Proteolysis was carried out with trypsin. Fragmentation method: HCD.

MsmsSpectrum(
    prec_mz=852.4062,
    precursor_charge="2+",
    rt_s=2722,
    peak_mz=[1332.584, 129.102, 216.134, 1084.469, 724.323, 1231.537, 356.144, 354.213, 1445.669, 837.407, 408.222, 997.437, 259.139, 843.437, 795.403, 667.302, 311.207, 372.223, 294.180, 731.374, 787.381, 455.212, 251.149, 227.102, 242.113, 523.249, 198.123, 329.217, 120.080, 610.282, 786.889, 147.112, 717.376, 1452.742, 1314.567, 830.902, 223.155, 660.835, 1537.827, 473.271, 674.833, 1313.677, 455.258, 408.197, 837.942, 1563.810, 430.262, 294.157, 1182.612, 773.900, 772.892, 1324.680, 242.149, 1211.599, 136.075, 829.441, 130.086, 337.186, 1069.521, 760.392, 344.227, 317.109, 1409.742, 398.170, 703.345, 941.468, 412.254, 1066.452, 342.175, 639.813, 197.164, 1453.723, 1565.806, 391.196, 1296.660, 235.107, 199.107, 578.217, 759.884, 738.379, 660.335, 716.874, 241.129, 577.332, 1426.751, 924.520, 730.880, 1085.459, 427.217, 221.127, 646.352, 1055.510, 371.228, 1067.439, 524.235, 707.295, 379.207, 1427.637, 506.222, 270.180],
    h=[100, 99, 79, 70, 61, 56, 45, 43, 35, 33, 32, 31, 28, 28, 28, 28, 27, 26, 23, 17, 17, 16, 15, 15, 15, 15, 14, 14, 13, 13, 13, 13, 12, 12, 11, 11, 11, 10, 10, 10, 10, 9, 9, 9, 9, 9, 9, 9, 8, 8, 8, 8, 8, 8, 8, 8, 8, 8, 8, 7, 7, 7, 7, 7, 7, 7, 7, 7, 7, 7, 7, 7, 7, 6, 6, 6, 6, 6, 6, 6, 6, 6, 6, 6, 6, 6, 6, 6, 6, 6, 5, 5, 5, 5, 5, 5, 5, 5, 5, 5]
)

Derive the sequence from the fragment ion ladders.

Given a precursor m/z of 852.4062 and a charge of 2+, the neutral mass equals 1702.798 Da.

y series, read from the C-terminus, beginning at water plus a proton (19.018):
y1 147.112: +128.094 = K
y2 294.180: +147.068 = F
y3 408.222: +114.042 = N
y4 523.249: +115.027 = D
y5 610.282: +87.033 = S
y6 667.302: +57.020 = G
y7 724.323: +57.021 = G
y8 837.407: +113.084 = L/I
y9 997.437: +160.030 = C(+57.02)
y10 1084.469: +87.032 = S
y11 1231.537: +147.068 = F
y12 1332.584: +101.047 = T
y13 1445.669: +113.085 = L/I
Subtracting the last y ion from MH+: 258.14 = unidentified residues

b ions read from the N-terminal end; the starting point is a proton (1.007):
b? 259.139: +258.132 = unidentified residues
b? 372.223: +113.084 = L/I
b? 473.271: +101.048 = T

That gives {258.132}LTFSC[+57.0215]LGGSDNFK; these steps do not settle the rest. Any L could be I.

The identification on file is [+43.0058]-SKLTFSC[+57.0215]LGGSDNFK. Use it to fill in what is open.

258.132 = [+43.0058]-SK (calculated 258.133)
Peptide mass: 1702.798 Da (calculated).

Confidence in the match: 99%
Ions assigned: 120.080 is immonium F | 129.102 is y1-H2O | 130.086 is y1-NH3 | 147.112 is y1 | 235.107 is int FS | 241.129 is b2-H2O | 242.113 is b2-NH3 | 259.139 is b2 | 294.180 is y2 | 317.109 is int SDN | 344.227 is a3 | 354.213 is b3-H2O | 372.223 is b3 | 391.196 is y3-NH3 | 408.222 is y3 | 455.258 is b4-H2O | 473.271 is b4 | 506.222 is y4-NH3 | 523.249 is y4 | 610.282 is y5 | 667.302 is y6 | 707.295 is y7-NH3 | 724.323 is y7 | 787.381 is y14^2 | 837.407 is y8 | 997.437 is y9 | 1066.452 is y10-H2O | 1067.439 is y10-NH3 | 1084.469 is y10 | 1231.537 is y11 | 1314.567 is y12-H2O | 1332.584 is y12 | 1445.669 is y13